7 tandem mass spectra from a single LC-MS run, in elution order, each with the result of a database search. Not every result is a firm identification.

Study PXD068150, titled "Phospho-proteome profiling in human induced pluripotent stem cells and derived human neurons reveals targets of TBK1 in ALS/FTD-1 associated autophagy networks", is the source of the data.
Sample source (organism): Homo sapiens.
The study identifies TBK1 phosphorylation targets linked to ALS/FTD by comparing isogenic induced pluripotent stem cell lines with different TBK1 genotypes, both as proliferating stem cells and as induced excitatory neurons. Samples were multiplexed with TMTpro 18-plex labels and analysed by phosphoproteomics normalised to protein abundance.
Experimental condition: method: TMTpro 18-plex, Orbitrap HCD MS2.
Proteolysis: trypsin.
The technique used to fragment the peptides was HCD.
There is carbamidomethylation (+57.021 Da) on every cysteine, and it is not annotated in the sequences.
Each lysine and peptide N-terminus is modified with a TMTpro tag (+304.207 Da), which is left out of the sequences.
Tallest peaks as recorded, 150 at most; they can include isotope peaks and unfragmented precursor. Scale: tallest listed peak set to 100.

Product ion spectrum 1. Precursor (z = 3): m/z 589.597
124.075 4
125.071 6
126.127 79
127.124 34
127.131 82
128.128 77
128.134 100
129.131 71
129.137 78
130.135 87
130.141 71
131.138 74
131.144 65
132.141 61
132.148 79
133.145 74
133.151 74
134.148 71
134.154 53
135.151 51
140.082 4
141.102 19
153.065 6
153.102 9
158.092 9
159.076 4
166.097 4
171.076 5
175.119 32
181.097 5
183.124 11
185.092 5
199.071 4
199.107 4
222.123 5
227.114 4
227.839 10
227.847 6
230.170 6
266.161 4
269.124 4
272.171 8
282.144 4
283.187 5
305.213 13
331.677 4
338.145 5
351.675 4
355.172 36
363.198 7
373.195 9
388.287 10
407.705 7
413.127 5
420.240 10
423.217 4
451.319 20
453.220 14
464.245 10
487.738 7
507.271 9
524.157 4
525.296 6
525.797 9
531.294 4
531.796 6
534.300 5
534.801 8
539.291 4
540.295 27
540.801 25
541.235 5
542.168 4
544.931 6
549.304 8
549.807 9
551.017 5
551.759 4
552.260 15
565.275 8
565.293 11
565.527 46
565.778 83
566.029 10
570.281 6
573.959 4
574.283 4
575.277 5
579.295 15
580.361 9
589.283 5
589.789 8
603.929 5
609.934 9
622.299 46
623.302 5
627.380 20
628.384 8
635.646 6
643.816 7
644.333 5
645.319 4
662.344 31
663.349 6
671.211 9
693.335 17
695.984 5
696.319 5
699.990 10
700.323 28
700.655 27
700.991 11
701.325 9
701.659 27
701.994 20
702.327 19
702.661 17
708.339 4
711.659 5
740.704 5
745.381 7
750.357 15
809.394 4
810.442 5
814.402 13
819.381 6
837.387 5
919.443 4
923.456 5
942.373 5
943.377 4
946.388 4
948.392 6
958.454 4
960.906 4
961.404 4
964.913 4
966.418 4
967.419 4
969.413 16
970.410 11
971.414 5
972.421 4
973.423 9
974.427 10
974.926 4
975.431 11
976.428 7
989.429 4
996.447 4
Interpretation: DSDAGSST(ph)PTTSTR
Confidence in the match: 95%
Molecular formula: C60[13C]7H113N18[15N]2O33P
Theoretical neutral mass: 1765.7692 Da
Intensity explained: 60%
Order not shown by the fragments: S7-T8, S12-T13
Labelled peaks: 126.127 [tag reporter]; 127.124 [tag reporter]; 127.131 [tag reporter]; 128.128 [tag reporter]; 128.134 [tag reporter]; 129.131 [tag reporter]; 129.137 [tag reporter]; 130.135 [tag reporter]; 130.141 [tag reporter]; 131.138 [tag reporter]; 131.144 [tag reporter]; 132.141 [tag reporter]; 132.148 [tag reporter]; 133.145 [tag reporter]; 133.151 [tag reporter]; 134.148 [tag reporter]; 134.154 [tag reporter]; 135.151 [tag reporter]; 158.092 [y1-17]; 175.119 [y1]; 305.213 [cleaved tag]; 331.677 [y6^2+]; 363.198 [y3]; 373.195 [y7-98^2+]; 420.240 [b1]; 464.245 [y4]; 507.271 [b2]; 565.293 [y5]; 622.299 [b3]; 623.302 [b3 M+1]; 644.333 [y6-18]; 645.319 [y6-17]; 662.344 [y6]; 663.349 [y6 M+1]; 693.335 [b4]; 745.381 [y7-98]; 750.357 [b5]; 809.394 [a6]; 819.381 [b6-18]; 837.387 [b6]; 919.443 [y9-98]

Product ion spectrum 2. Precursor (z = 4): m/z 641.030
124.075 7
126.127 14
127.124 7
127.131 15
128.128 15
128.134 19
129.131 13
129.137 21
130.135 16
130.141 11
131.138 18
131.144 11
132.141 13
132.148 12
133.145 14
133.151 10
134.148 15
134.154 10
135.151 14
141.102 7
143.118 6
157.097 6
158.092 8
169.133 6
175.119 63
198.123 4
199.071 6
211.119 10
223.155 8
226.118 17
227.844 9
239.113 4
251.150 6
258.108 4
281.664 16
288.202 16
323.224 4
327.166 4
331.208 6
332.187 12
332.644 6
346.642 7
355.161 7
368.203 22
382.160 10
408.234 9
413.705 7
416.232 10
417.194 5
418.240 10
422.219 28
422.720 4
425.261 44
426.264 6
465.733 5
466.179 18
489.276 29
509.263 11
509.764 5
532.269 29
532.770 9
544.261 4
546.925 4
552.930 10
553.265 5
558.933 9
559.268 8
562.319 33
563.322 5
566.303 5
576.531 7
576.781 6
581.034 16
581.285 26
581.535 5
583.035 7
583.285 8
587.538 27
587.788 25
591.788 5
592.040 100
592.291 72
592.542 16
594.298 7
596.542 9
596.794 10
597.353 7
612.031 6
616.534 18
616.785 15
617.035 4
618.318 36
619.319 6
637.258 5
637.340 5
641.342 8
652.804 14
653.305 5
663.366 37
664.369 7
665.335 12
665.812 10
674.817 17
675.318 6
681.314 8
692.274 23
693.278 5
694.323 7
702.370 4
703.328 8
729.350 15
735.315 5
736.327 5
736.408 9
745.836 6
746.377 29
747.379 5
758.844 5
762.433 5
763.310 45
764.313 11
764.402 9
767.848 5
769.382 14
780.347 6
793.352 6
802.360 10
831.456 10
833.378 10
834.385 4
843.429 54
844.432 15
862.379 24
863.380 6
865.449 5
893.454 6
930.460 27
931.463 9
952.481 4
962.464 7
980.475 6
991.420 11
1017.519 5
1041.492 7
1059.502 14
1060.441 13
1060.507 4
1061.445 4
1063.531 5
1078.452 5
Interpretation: REEQTDTS(ph)DGES(ph)VTHHIR
Confidence in the match: 70%
Alternative assignments: REEQTDT(ph)SDGES(ph)VTHHIR (30%)
Labelled peaks (best match): 126.127 [tag reporter]; 127.124 [tag reporter]; 127.131 [tag reporter]; 128.128 [tag reporter]; 128.134 [tag reporter]; 129.131 [tag reporter]; 129.137 [tag reporter]; 130.135 [tag reporter]; 130.141 [tag reporter]; 131.138 [tag reporter]; 131.144 [tag reporter]; 132.141 [tag reporter]; 132.148 [tag reporter]; 133.145 [tag reporter]; 133.151 [tag reporter]; 134.148 [tag reporter]; 134.154 [tag reporter]; 135.151 [tag reporter]; 158.092 [y1-17]; 175.119 [y1]; 281.664 [y4^2+]; 288.202 [y2]; 332.187 [y5^2+]; 408.234 [y3-17]; 416.232 [y7-98^2+]; 425.261 [y3]; 426.264 [y3 M+1]; 509.263 [y9-98^2+]; 509.764 [y9-98^2+ M+1]; 532.269 [b6^2+]; 532.770 [b6^2+ M+1]; 562.319 [y4]; 563.322 [y4 M+1]; 616.534 [p-98^4+]; 616.785 [p-98^4+ M+1]; 617.035 [p-98^4+ M+2]; 663.366 [y5]; 664.369 [y5 M+1]; 674.817 [b9-98^2+]; 675.318 [b9-98^2+ M+1]; 702.370 [b3-17]; 703.328 [b10-98^2+]; 762.433 [y6]; 767.848 [b11-98^2+]; 831.456 [y7-98]; 1017.519 [y9-98]; 1063.531 [b6]

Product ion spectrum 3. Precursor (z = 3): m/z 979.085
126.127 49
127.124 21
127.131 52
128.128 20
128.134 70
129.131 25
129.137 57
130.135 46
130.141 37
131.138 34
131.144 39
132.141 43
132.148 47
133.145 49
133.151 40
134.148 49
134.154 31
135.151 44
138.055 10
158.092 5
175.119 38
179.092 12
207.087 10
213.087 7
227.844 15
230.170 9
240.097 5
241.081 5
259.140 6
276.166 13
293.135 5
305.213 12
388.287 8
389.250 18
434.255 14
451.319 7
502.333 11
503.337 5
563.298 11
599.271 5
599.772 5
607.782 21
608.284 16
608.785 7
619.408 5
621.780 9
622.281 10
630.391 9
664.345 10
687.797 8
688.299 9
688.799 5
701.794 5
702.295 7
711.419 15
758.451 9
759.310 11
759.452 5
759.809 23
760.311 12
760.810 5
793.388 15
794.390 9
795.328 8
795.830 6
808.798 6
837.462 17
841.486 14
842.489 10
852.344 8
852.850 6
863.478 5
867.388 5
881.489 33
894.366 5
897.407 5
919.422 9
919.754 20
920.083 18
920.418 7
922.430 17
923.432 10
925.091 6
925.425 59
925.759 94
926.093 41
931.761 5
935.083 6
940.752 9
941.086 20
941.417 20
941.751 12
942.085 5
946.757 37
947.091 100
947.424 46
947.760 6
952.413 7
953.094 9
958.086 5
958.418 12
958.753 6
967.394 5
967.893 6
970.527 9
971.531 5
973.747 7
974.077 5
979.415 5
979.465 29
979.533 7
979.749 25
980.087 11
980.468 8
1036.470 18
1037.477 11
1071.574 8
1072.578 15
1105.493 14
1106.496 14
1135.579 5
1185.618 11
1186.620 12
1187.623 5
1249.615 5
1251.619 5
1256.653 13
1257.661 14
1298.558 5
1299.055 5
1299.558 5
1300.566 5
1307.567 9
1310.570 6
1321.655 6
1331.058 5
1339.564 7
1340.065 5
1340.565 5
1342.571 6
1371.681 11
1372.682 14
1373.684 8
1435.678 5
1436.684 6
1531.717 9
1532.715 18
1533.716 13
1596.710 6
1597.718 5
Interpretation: EETEENS(ph)HCDANTEM(ox)QQILTR
Confidence in the match: 99%
Molecular formula: C107[13C]7H185N32[15N]2O50PS2
Theoretical neutral mass: 2934.2333 Da
Intensity explained: 53%
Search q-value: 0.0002
Order not shown by the fragments: S7-C9, D10-A11, T13-M15
Labelled peaks: 126.127 [tag reporter]; 127.124 [tag reporter]; 127.131 [tag reporter]; 128.128 [tag reporter]; 128.134 [tag reporter]; 129.131 [tag reporter]; 129.137 [tag reporter]; 130.135 [tag reporter]; 130.141 [tag reporter]; 131.138 [tag reporter]; 131.144 [tag reporter]; 132.141 [tag reporter]; 132.148 [tag reporter]; 133.145 [tag reporter]; 133.151 [tag reporter]; 134.148 [tag reporter]; 134.154 [tag reporter]; 135.151 [tag reporter]; 158.092 [y1-17]; 175.119 [y1]; 259.140 [y2-17]; 276.166 [y2]; 305.213 [cleaved tag]; 389.250 [y3]; 434.255 [b1]; 502.333 [y4]; 503.337 [y4 M+1]; 563.298 [b2]; 621.780 [b8-98^2+]; 622.281 [b8-98^2+ M+1]; 630.391 [y5]; 664.345 [b3]; 701.794 [b9-98^2+]; 702.295 [b9-98^2+ M+1]; 758.451 [y6]; 759.310 [b10-98^2+]; 759.452 [y6 M+1]; 793.388 [b4]; 794.390 [b4 M+1]; 841.486 [y7-64]; 842.489 [y7-64 M+1]; 922.430 [b5]; 923.432 [b5 M+1]; 958.418 [y16-98^2+]; 970.527 [y8-64]; 971.531 [y8-64 M+1]; 1036.470 [b6]; 1037.477 [b6 M+1]; 1071.574 [y9-64]; 1105.493 [b7-98]; 1106.496 [b7-98 M+1]; 1135.579 [y9]; 1185.618 [y10-64]; 1186.620 [y10-64 M+1]; 1187.623 [y10-64 M+2]; 1249.615 [y10]; 1256.653 [y11-64]; 1257.661 [y11-64 M+1]; 1371.681 [y12-64]; 1372.682 [y12-64 M+1]; 1373.684 [y12-64 M+2]; 1435.678 [y12]; 1436.684 [y12 M+1]; 1531.717 [y13-64]

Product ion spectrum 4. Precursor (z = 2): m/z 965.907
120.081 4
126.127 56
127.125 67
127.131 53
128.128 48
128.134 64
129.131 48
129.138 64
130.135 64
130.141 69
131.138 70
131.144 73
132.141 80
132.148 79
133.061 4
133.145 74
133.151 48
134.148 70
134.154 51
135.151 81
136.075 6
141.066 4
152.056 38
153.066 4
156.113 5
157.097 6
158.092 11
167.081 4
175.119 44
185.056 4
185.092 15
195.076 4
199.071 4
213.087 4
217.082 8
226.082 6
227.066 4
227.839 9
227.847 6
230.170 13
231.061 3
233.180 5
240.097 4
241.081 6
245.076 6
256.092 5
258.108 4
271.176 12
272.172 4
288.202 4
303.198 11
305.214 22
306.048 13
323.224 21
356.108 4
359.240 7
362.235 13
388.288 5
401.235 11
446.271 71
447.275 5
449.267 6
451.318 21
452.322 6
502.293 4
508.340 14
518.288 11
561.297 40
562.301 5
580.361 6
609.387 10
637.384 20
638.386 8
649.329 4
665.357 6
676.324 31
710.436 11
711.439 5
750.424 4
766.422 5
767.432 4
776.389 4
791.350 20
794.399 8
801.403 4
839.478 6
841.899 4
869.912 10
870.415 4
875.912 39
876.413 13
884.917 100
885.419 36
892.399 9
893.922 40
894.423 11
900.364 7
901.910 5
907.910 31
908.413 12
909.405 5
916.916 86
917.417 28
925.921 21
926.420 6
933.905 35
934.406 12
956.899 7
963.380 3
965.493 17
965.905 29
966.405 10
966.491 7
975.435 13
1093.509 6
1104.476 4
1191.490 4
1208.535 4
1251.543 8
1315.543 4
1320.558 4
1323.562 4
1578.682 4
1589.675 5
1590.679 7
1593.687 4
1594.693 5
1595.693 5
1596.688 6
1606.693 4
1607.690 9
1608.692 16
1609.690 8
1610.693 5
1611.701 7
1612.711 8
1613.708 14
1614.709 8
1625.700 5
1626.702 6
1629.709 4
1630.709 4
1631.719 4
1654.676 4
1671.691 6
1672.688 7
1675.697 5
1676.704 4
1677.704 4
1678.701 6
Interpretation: GSS(ph)FEM(ox)TDDDSAIR
Confidence in the match: 98%
Molecular formula: C69[13C]7H121N18[15N]2O34PS
Theoretical neutral mass: 1929.7988 Da
Intensity explained: 65%
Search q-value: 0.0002
Order not shown by the fragments: F4-M6
Labelled peaks: 120.081 [F immonium]; 126.127 [tag reporter]; 127.125 [tag reporter]; 127.131 [tag reporter]; 128.128 [tag reporter]; 128.134 [tag reporter]; 129.131 [tag reporter]; 129.138 [tag reporter]; 130.135 [tag reporter]; 130.141 [tag reporter]; 131.138 [tag reporter]; 131.144 [tag reporter]; 132.141 [tag reporter]; 132.148 [tag reporter]; 133.145 [tag reporter]; 133.151 [tag reporter]; 134.148 [tag reporter]; 134.154 [tag reporter]; 135.151 [tag reporter]; 158.092 [y1-17]; 175.119 [y1]; 271.176 [y2-17]; 288.202 [y2]; 305.214 [cleaved tag]; 359.240 [y3]; 362.235 [b1]; 446.271 [y4]; 447.275 [y4 M+1]; 449.267 [b2]; 518.288 [b3-98]; 561.297 [y5]; 562.301 [y5 M+1]; 665.357 [b4-98]; 676.324 [y6]; 791.350 [y7]; 794.399 [b5-98]; 892.399 [y8]; 916.916 [p-98^2+]; 917.417 [p-98^2+ M+1]; 933.905 [p-64^2+]; 934.406 [p-64^2+ M+1]; 956.899 [p-18^2+]; 965.905 [p^2+]; 966.405 [p^2+ M+1]; 975.435 [y9-64]; 1104.476 [y10-64]; 1191.490 [b8-64]; 1251.543 [y11-64]; 1315.543 [y11]

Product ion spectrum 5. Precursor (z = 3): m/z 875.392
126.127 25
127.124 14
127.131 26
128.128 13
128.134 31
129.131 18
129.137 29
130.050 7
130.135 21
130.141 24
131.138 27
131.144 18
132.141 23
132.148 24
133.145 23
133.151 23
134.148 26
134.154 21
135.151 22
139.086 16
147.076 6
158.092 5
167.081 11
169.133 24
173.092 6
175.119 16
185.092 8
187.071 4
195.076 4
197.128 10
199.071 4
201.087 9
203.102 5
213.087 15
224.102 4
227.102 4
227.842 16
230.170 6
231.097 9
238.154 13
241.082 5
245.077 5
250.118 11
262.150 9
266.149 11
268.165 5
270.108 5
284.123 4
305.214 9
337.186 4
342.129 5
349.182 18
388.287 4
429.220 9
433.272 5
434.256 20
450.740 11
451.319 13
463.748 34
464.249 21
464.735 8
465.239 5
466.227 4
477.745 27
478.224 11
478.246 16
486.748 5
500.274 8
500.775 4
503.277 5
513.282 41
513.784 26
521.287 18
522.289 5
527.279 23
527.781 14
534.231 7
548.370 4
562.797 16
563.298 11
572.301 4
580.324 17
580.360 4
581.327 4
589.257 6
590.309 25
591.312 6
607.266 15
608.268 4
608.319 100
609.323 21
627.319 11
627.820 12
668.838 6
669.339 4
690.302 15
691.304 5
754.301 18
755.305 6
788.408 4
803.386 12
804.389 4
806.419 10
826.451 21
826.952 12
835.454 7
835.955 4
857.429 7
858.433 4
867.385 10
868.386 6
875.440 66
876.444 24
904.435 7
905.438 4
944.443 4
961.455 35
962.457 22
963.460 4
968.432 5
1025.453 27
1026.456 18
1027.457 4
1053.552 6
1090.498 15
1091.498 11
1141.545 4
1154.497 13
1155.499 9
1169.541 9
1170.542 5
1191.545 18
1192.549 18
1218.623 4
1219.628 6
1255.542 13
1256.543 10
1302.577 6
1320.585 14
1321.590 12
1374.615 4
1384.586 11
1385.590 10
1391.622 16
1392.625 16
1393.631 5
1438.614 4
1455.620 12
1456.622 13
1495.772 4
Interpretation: ESSPTS(ph)PVAETEGTIM(ox)EESSR
Confidence in the match: 98%
Molecular formula: C97[13C]7H172N25[15N]2O47PS
Theoretical neutral mass: 2623.1533 Da
Intensity explained: 60%
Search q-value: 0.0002
Order not shown by the fragments: P4-T5, S6-V8
Labelled peaks: 126.127 [tag reporter]; 127.124 [tag reporter]; 127.131 [tag reporter]; 128.128 [tag reporter]; 128.134 [tag reporter]; 129.131 [tag reporter]; 129.137 [tag reporter]; 130.135 [tag reporter]; 130.141 [tag reporter]; 131.138 [tag reporter]; 131.144 [tag reporter]; 132.141 [tag reporter]; 132.148 [tag reporter]; 133.145 [tag reporter]; 133.151 [tag reporter]; 134.148 [tag reporter]; 134.154 [tag reporter]; 135.151 [tag reporter]; 158.092 [y1-17]; 175.119 [y1]; 262.150 [y2]; 268.165 [internal PVA]; 305.214 [cleaved tag]; 349.182 [y3]; 434.256 [b1]; 478.224 [y4]; 503.277 [b2-18]; 521.287 [b2]; 522.289 [b2 M+1]; 580.324 [a3]; 581.327 [a3 M+1]; 589.257 [y5-18]; 590.309 [b3-18]; 591.312 [b3-18 M+1]; 607.266 [y5]; 608.268 [y5 M+1]; 608.319 [b3]; 609.323 [b3 M+1]; 690.302 [y6-64]; 691.304 [y6-64 M+1]; 754.301 [y6]; 755.305 [y6 M+1]; 788.408 [b5-18]; 803.386 [y7-64]; 804.389 [y7-64 M+1]; 806.419 [b5]; 867.385 [y7]; 868.386 [y7 M+1]; 904.435 [y8-64]; 905.438 [y8-64 M+1]; 961.455 [y9-64]; 962.457 [y9-64 M+1]; 963.460 [y9-64 M+2]; 968.432 [y8]; 1025.453 [y9]; 1026.456 [y9 M+1]; 1027.457 [y9 M+2]; 1090.498 [y10-64]; 1091.498 [y10-64 M+1]; 1141.545 [a8]; 1154.497 [y10]; 1155.499 [y10 M+1]; 1169.541 [b8]; 1170.542 [b8 M+1]; 1191.545 [y11-64]; 1192.549 [y11-64 M+1]; 1255.542 [y11]; 1256.543 [y11 M+1]; 1320.585 [y12-64]; 1321.590 [y12-64 M+1]; 1384.586 [y12]; 1385.590 [y12 M+1]; 1391.622 [y13-64]; 1392.625 [y13-64 M+1]; 1393.631 [y13-64 M+2]; 1455.620 [y13]; 1456.622 [y13 M+1]

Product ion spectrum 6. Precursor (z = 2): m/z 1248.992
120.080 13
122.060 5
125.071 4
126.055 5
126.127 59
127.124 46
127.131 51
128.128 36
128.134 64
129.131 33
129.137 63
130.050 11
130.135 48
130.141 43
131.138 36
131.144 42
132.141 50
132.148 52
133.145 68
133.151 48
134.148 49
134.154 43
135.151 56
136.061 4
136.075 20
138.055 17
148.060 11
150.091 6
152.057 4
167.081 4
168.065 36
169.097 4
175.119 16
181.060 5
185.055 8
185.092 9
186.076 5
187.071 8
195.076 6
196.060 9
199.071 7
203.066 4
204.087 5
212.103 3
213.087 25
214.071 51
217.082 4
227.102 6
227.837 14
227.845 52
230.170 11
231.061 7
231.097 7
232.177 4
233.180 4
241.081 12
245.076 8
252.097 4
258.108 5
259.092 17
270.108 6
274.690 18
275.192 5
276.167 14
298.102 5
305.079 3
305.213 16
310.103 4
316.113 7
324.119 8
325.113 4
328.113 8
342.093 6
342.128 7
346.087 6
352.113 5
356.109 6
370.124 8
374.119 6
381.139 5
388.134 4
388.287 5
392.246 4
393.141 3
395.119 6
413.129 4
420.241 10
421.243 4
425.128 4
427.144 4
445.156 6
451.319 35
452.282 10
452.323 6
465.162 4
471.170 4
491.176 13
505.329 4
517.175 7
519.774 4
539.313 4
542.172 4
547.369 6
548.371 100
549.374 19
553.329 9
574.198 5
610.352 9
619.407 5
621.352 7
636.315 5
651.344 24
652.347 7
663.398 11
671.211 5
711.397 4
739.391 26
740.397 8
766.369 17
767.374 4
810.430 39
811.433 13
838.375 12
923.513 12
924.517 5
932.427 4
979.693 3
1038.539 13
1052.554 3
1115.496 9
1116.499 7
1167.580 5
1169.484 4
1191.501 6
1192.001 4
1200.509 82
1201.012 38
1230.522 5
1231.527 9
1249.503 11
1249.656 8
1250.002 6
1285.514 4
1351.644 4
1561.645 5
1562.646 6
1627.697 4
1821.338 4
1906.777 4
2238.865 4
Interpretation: DSESDFS(ph)DDFSDDFVETR
Confidence in the match: 85%
Alternative assignments: something unlisted (15%)
Molecular formula: C96[13C]7H147N22[15N]2O46P
Theoretical neutral mass: 2495.9814 Da
Intensity explained: 47%
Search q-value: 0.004
Order not shown by the fragments: S2-E3, S4-D5, F6-D8, F10-D12, F14-E16
Labelled peaks: 120.080 [F immonium]; 126.127 [tag reporter]; 127.124 [tag reporter]; 127.131 [tag reporter]; 128.128 [tag reporter]; 128.134 [tag reporter]; 129.131 [tag reporter]; 129.137 [tag reporter]; 130.135 [tag reporter]; 130.141 [tag reporter]; 131.138 [tag reporter]; 131.144 [tag reporter]; 132.141 [tag reporter]; 132.148 [tag reporter]; 133.145 [tag reporter]; 133.151 [tag reporter]; 134.148 [tag reporter]; 134.154 [tag reporter]; 135.151 [tag reporter]; 175.119 [y1]; 276.167 [y2]; 305.213 [cleaved tag]; 392.246 [a1]; 420.241 [b1]; 421.243 [b1 M+1]; 636.315 [b3]; 651.344 [y5]; 652.347 [y5 M+1]; 766.369 [y6]; 767.374 [y6 M+1]; 838.375 [b5]; 1115.496 [y9]; 1116.499 [y9 M+1]; 1169.484 [b8-98]; 1230.522 [y10]; 1561.645 [y13-98]; 1562.646 [y13-98 M+1]

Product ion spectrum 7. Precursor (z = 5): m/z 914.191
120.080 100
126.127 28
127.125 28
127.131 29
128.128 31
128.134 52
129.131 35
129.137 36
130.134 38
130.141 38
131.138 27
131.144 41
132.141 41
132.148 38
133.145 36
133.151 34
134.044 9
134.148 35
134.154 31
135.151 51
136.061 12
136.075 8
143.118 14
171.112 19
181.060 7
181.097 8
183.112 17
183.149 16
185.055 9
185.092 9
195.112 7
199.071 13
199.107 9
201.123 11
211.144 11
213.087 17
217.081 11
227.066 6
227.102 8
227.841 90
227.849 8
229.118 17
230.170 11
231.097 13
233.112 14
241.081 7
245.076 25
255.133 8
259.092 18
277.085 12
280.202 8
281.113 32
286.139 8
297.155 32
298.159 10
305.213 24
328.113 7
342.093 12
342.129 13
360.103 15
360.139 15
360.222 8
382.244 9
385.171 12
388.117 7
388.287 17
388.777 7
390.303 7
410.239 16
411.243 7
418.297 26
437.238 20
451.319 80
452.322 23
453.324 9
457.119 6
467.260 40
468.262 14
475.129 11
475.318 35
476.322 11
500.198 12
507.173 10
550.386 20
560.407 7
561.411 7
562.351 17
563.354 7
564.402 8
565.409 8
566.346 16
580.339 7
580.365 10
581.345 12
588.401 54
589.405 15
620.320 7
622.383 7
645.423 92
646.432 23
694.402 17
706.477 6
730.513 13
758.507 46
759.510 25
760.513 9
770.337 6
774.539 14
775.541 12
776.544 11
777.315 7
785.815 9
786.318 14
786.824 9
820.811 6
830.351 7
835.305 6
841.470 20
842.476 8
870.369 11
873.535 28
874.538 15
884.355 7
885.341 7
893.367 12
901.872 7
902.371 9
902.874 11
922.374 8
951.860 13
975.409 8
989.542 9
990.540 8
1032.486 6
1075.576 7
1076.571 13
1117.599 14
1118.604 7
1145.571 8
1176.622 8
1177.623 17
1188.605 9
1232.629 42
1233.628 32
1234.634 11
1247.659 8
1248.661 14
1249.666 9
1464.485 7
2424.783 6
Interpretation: LGLGIDEDDPTADDTSAAVTEEM(ox)PPLEGDDDTS(ph)RM(ox)EEVD
Confidence in the match: 55%
Alternative assignments: LGLGIDEDDPTADDTSAAVTEEM(ox)PPLEGDDDT(ph)SRM(ox)EEVD (35%)
Labelled peaks (best match): 126.127 [tag reporter]; 127.125 [tag reporter]; 127.131 [tag reporter]; 128.128 [tag reporter]; 128.134 [tag reporter]; 129.131 [tag reporter]; 129.137 [tag reporter]; 130.134 [tag reporter]; 130.141 [tag reporter]; 131.138 [tag reporter]; 131.144 [tag reporter]; 132.141 [tag reporter]; 132.148 [tag reporter]; 133.145 [tag reporter]; 133.151 [tag reporter]; 134.148 [tag reporter]; 134.154 [tag reporter]; 135.151 [tag reporter]; 233.112 [y2]; 286.139 [internal GID]; 305.213 [cleaved tag]; 328.113 [internal DDP]; 342.093 [internal DED-18]; 342.129 [internal TEE-18]; 360.103 [internal DED]; 360.139 [internal TEE]; 385.171 [internal DPTA]; 390.303 [a1]; 418.297 [b1]; 437.238 [internal PPLE]; 475.129 [internal DEDD]; 475.318 [b2]; 476.322 [b2 M+1]; 500.198 [internal PTADD]; 507.173 [internal TEEM(ox)]; 560.407 [a3]; 588.401 [b3]; 589.405 [b3 M+1]; 645.423 [b4]; 646.432 [b4 M+1]; 730.513 [a5]; 758.507 [b5]; 759.510 [b5 M+1]; 760.513 [b5 M+2]; 873.535 [b6]; 874.538 [b6 M+1]; 901.872 [y16-98^2+]; 902.371 [y16-98^2+ M+1]; 902.874 [y16-98^2+ M+2]; 1117.599 [b8]; 1118.604 [b8 M+1]; 1232.629 [b9]; 1233.628 [b9 M+1]; 1234.634 [b9 M+2]; 1464.485 [y12]